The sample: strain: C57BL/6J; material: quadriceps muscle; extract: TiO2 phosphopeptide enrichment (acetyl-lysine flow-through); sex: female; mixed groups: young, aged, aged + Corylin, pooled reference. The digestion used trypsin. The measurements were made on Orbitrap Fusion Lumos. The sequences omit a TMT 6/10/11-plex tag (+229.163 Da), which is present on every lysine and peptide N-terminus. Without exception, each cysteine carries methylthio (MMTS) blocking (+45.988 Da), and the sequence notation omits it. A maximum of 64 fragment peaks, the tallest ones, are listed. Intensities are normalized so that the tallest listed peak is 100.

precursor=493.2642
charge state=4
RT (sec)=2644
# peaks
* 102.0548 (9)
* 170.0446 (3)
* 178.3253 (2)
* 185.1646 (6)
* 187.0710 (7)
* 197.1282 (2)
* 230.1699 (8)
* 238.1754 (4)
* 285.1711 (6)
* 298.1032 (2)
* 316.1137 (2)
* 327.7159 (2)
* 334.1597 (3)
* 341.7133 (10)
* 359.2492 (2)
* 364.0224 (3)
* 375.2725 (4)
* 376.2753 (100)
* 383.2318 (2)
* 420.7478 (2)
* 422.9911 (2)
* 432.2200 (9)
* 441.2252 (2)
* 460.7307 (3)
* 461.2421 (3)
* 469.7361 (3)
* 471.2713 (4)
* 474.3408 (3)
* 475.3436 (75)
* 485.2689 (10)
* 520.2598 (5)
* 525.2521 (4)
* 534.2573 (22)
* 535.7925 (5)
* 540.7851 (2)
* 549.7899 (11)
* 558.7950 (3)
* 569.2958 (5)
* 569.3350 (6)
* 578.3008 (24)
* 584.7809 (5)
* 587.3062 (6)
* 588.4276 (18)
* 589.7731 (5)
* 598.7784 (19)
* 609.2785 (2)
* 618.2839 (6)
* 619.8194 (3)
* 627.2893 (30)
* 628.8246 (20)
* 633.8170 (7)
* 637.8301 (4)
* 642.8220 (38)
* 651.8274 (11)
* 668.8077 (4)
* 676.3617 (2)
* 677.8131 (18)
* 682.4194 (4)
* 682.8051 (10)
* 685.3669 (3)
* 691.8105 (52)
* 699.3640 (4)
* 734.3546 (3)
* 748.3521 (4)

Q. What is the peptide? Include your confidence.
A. RNS[Phospho]LTGEEGELVK
Certainty: 0.99

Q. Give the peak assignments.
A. 102.0548: immonium E; 187.0710: internal GE; 230.1699: tag ion; 238.1754: y2 2+; 285.1711: b3-H3PO4 2+; 298.1032: internal GEE-H2O; 316.1137: internal GEE; 334.1597: b3 2+; 341.7133: b4-H3PO4 2+; 359.2492: y1-NH3; 376.2753: y1; 420.7478: b6-H3PO4 2+; 432.2200: b5-H2O 2+; 441.2252: b5 2+; 460.7307: b6-H2O 2+; 469.7361: b6 2+; 475.3436: y2; 485.2689: b7-H3PO4 2+; 525.2521: b7-H2O 2+; 534.2573: b7 2+; 549.7899: b8-H3PO4 2+; 569.3350: b3-H3PO4; 578.3008: b9-H3PO4 2+; 588.4276: y3; 589.7731: b8-H2O 2+; 598.7784: b8 2+; 618.2839: b9-H2O 2+; 627.2893: b9 2+; 642.8220: b10-H3PO4 2+; 682.4194: b4-H3PO4; 682.8051: b10-H2O 2+; 691.8105: b10 2+; 699.3640: b11-H3PO4 2+; 748.3521: b11 2+